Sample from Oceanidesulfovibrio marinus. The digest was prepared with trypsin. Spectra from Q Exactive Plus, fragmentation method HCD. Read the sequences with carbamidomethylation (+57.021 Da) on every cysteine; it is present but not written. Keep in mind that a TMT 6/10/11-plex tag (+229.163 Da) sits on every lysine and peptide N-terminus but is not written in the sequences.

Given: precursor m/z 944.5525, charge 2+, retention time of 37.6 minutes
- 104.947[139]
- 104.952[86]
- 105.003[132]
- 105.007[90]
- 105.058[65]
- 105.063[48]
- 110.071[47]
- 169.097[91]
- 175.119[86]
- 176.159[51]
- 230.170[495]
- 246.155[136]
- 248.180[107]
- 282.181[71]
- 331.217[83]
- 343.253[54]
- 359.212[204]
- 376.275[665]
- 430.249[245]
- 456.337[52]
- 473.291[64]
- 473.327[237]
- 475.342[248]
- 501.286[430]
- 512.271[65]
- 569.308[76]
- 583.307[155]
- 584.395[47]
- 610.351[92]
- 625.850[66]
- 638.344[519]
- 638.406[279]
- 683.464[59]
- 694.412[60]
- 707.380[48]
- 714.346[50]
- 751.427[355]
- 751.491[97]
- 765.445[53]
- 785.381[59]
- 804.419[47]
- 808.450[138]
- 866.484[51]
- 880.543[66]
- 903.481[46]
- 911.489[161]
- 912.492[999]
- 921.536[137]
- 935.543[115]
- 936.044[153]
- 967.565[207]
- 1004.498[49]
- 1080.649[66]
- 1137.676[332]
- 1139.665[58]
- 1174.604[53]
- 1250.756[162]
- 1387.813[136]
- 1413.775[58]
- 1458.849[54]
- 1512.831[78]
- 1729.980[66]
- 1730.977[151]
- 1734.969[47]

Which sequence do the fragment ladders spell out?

With m/z 944.5525 and charge 2+, the precursor has a neutral mass of 1887.090 Da.

From a start of water plus a proton (19.018), the y ions read from the C-terminal end:
y1 376.275: +357.257 = K(+229.16)
y2 475.342: +99.067 = V
y3 638.406: +163.064 = Y
y4 751.491: +113.085 = L/I
y6 967.565: +216.074 = a mass that would fit D + T, or E + S
y7 1080.649: +113.084 = L/I
y8 1137.676: +57.027 = G
y9 1250.756: +113.080 = L/I
y10 1387.813: +137.057 = H
y11 1458.849: +71.036 = A
Last y ion to whole peptide (MH+): 429.25 = a mass that would fit A + E, after taking off the terminal +229.16

b series, read from the N-terminus, beginning at a proton (1.007):
b1 359.212: +358.205 = E with the terminal +229.16
b2 430.249: +71.037 = A
b3 501.286: +71.037 = A
b4 638.344: +137.058 = H
b5 751.427: +113.083 = L/I
b6 808.450: +57.023 = G
b7 921.536: +113.086 = L/I
b 1512.831: +591.295 = an unresolved gap
Last b -> MH+ - H2O (whole peptide): 357.26 = K(+229.16)

These singly charged ions give only part of the sequence: EAAHLGL[216.074 Da]LYVK. I and L are not distinguished.

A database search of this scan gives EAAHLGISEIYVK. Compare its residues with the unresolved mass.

Gap 216.074 -> SE (216.075)
Total: 1887.087 Da calculated, 1887.090 Da from the precursor.

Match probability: 0.99
Labelled peaks: 376.275 is y1 | 475.342 is y2 | 638.406 is y3 | 751.491 is y4 | 967.565 is y6 | 1080.649 is y7 | 1137.676 is y8 | 1250.756 is y9 | 1387.813 is y10 | 694.412 is y10^2 | 1458.849 is y11 | 765.445 is y12^2 | 359.212 is b1 | 430.249 is b2 | 501.286 is b3 | 638.344 is b4 | 751.427 is b5 | 808.450 is b6 | 921.536 is b7 | 569.308 is b9^2 | 625.850 is b10^2 | 707.380 is b11^2 | 1512.831 is b12 | 331.217 is a1 | 473.291 is a3 | 610.351 is a4 | 935.543 is p-H2O^2 | 936.044 is p-NH3^2 | 110.071 is H immonium | 230.170 is cleaved tag